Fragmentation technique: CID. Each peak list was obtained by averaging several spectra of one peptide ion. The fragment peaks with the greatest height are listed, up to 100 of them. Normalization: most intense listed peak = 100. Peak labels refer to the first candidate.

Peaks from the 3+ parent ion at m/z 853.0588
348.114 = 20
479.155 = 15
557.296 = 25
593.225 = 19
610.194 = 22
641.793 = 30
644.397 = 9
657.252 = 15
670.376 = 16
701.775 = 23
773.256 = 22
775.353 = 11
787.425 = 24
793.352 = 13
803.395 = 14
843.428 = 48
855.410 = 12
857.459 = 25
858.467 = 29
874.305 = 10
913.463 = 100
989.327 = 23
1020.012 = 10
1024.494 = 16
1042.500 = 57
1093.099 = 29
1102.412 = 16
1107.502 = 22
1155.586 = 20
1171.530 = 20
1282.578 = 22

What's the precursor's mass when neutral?
With 1.00728 as the proton mass, (m/z − 1.00728) × 3 = 2556.155 Da.

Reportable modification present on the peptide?
Yes - deamidation on N16.

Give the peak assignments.
y9 at 913.463, y10 at 1042.500, y5 at 557.296, b8 at 989.327, b6 at 773.256, b5 at 610.194, y11 at 1155.586, b3 at 348.114, y6 at 670.376, y10-H2O at 1024.494, b9 at 1102.412, b4 at 479.155, b7 at 874.305

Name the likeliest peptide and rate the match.
1. TMDMMYTDITQALEAN(deam)GIQANPK (98%)